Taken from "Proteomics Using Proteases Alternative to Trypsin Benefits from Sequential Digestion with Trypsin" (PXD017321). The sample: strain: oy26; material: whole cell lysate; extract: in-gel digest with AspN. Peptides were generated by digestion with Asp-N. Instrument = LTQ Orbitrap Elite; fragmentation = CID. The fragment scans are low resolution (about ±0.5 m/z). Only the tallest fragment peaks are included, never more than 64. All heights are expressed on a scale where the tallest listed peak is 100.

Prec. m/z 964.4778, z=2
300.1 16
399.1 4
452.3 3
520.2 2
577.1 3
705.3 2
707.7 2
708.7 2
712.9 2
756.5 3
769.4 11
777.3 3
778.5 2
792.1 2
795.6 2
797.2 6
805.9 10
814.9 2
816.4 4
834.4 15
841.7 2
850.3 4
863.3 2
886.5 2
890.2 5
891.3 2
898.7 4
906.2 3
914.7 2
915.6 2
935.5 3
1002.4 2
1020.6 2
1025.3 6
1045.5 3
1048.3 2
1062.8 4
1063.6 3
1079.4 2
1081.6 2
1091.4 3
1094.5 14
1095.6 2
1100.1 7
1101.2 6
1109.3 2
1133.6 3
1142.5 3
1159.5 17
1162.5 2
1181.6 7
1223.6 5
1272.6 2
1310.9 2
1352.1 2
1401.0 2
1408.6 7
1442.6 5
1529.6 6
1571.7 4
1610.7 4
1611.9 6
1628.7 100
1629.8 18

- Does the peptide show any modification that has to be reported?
  None to report.

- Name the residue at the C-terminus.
  Leucine or isoleucine [L/I].

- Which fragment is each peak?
  - 300.1: y(3)+
- 399.1: y(4)+
- 769.4: y(7)+
- 1094.5: y(10)+
- 1223.6: y(11)+
- 1408.6: y(13)+
- 1571.7: y(14)+
- 850.3: y(15)++
- 520.2: b(4)+
- 577.1: b(5)+
- 705.3: b(6)+
- 834.4: b(7)+
- 1045.5: b(9)+
- 1159.5: b(10)+
- 1442.6: b(12)+
- 1529.6: b(13)+
- 1628.7: b(14)+
- 777.3: y(14)-H2O++
- 816.4: b(7)-H2O+
- 1142.5: b(10)-NH3+
- 1610.7: b(14)-H2O+
- 805.9: b(14)-H2O++
- 1095.6: y(10)+ isotope
- 1629.8: b(14)+ isotope

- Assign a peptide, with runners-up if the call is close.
  DIQYGKEPNNPWSVPAL (prob. 0.99)

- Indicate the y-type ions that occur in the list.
  y3, y4, y7, y10, y11, y13, y14 and y15.

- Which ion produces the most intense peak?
  The peak at m/z 1628.7 is assigned to b(14)+, which represents the first 14 residues (DIQYGKEPNNPWSV), charge 1+.

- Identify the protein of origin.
  Branched-chain-amino-acid aminotransferase, mitochondrial (eca39, O14370), residues 410 to 426.